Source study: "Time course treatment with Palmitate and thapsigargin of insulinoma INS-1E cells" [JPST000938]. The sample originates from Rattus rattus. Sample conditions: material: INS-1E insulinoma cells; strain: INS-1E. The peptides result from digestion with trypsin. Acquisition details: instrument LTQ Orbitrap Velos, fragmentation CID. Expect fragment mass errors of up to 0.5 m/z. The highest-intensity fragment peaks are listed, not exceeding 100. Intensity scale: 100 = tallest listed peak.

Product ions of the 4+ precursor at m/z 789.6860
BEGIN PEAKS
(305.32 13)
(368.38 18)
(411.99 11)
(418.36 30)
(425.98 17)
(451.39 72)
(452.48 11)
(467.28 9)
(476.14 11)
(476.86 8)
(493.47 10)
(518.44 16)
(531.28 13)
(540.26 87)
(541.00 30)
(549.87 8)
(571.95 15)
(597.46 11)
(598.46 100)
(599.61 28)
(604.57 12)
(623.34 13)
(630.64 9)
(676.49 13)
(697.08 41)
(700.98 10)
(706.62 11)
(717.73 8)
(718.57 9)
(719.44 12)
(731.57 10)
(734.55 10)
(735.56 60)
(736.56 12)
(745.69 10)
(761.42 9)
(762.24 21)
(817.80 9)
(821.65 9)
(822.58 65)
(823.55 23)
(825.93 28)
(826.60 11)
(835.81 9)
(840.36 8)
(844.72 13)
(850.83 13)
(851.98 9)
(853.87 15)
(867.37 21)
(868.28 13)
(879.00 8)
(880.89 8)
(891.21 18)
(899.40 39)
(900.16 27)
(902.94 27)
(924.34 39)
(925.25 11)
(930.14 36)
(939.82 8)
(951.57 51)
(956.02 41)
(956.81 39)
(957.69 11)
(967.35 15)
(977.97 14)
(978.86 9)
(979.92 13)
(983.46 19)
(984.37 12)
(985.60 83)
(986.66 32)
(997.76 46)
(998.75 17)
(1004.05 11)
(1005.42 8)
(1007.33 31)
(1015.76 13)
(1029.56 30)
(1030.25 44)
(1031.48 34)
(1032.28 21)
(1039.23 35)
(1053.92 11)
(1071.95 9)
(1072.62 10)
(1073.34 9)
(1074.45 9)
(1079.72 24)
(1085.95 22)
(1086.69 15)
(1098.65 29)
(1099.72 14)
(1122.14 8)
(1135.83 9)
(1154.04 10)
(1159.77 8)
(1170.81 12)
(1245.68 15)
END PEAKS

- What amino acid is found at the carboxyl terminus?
  The residue is lysine (K).

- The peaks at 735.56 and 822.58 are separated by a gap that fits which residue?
  A residue mass of 87.03, that of serine (S), matches the observed gap of 87.02.

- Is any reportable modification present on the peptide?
  Yes. What should be reported: an iTRAQ 8-plex tag on the N-terminus, an iTRAQ 8-plex tag on K2, oxidation on M10 and an iTRAQ 8-plex tag on K18.

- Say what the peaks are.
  [(411.99, "y4(2+)"), (418.36, "b1"), (425.98, "b2(2+)"), (451.39, "y1"), (452.48, "y1 M+1"), (598.46, "y2"), (599.61, "y2 M+1"), (697.08, "b7(2+)"), (735.56, "y3"), (736.56, "y3 M+1"), (822.58, "y4"), (823.55, "y4 M+1"), (825.93, "b9(2+)"), (899.40, "b10(2+)"), (951.57, "b3"), (956.02, "b11(2+)"), (985.60, "y5"), (986.66, "y5 M+1"), (1029.56, "b12(2+)"), (1039.23, "y14(2+)"), (1079.72, "b4"), (1098.65, "y6"), (1099.72, "y6 M+1"), (1159.77, "b5-NH3"), (1245.68, "y7")]

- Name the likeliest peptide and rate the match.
    (itraq8)-LK(itraq8)TQPTDEEM(ox)LFIYSHFK(itraq8) | high, 99%

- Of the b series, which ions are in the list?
  b1, b2, b3, b4, b7, b9, b10, b11 and b12.

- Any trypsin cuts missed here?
  The missed-cleavage count is 1, with no cut after K2.